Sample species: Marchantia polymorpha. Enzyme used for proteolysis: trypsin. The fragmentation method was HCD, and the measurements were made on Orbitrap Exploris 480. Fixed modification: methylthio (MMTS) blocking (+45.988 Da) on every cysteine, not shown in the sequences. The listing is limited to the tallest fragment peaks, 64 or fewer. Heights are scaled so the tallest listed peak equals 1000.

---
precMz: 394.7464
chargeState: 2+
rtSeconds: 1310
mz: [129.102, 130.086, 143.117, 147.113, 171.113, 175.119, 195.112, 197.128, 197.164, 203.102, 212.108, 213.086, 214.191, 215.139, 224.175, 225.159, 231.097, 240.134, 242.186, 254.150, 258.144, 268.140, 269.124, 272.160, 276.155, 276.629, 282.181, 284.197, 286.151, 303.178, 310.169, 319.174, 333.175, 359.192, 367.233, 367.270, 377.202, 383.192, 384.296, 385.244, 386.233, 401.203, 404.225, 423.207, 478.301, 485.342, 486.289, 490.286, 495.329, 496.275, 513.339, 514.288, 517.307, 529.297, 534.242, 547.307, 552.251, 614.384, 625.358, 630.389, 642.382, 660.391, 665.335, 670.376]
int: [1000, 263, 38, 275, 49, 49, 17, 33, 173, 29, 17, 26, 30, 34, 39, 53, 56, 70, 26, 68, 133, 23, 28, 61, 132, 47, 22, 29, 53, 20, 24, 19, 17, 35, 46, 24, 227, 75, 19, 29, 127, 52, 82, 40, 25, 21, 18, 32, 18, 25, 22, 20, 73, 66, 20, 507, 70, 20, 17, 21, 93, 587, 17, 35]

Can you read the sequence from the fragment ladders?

The precursor has m/z 394.7464 and charge 2+, which gives a neutral mass of 787.478 Da.

Series: y; read from: C-terminus; start: water plus a proton (19.018):
y1 147.113: +128.095 = K
y2 276.155: +129.042 = E
y3 377.202: +101.047 = T
y4 490.286: +113.084 = L/I
y5 547.307: +57.021 = G
y6 660.391: +113.084 = L/I
The last y ion falls 128.09 short of MH+, which corresponds to K

b ions: N-terminus first, starting mass one proton (1.007):
b2 242.186: +241.179 = a gap that may be K + L/I (this step gives no order)
b? 513.339: +271.153 = an unassigned stretch
b? 642.382: +129.043 = E
Delta mass, final b ion to full peptide (MH+ minus water): 128.09 = K

Matched to KLGLTEK, 787.480 Da calc. Caveat: nothing in these steps tells L from I.

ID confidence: secure
Fragment ions: y1 (147.113), y2 (276.155), y3 (377.202), y4 (490.286), y5 (547.307), y6 (660.391), b2 (242.186), b5 (513.339), b6 (642.382), y1-H2O (129.102), y1-NH3 (130.086), y2-H2O (258.144), y3-H2O (359.192), y5-H2O (529.297), b2-H2O (224.175), b2-NH3 (225.159), b3-NH3 (282.181), b5-H2O (495.329), b6-NH3 (625.358), a2 (214.191), a5 (485.342), a6 (614.384), precursor-NH3 2+ (386.233), LG-CO internal (143.117), LG internal (171.113), LT-H2O internal (197.128), TE-CO internal (203.102), TE-H2O internal (213.086), LT internal (215.139), TE internal (231.097), GLT-H2O internal (254.150), GLT internal (272.160), LGL internal (284.197), LGLT internal (385.244), GLTE internal (401.203)
Probable co-eluting peptide: ERHEILTQR, charge 3, m/z 394.55; its peaks: y1 (175.119), b2 (286.151), y2 (303.178), y3 (404.225), b3 (423.207), y4 (517.307), b4 (552.251), y5 (630.389), b5 (665.335)